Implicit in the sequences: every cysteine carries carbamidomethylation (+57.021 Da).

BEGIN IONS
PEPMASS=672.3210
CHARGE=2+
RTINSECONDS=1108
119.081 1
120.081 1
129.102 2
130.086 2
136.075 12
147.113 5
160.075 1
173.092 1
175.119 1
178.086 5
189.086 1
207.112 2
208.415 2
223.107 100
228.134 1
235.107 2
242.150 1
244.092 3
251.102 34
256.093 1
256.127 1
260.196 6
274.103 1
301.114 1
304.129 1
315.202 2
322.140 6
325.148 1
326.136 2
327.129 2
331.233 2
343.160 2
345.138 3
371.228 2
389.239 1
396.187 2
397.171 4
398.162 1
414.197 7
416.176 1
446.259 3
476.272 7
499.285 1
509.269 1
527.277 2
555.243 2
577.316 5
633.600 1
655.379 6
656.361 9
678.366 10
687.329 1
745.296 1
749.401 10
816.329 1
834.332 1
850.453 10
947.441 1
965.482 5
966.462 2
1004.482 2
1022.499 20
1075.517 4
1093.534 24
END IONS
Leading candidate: SYAGDTATTSELK (prob. 0.99)
Formula: C56H90N14O24
Explained intensity: 79%
Bond coverage: 11 of 12
Observed mass: 1342.627 Da
Fragment annotation: a2 (223.107), b2 (251.102), y11 (1093.534), y10 (1022.499), Y immonium (136.075), y8 (850.453), y6 (678.366), y7 (749.401), y4 (476.272), y2 (260.196), b3 (322.140), y9 (965.482), y1 (147.113), y5 (577.316), y11-H2O (1075.517), int AGD (244.092), int AGDT (345.138), y1-H2O (129.102), y1-NH3 (130.086), int YA (235.107), y3-H2O (371.228), int YA-CO (207.112), y10-H2O (1004.482), b3-H2O (304.129), int GDT (274.103), int TA (173.092), y3 (389.239), int GDT-H2O (256.093), int TS (189.086)

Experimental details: For digestion, trypsin was used. Fragmentation: HCD; instrument: Q Exactive.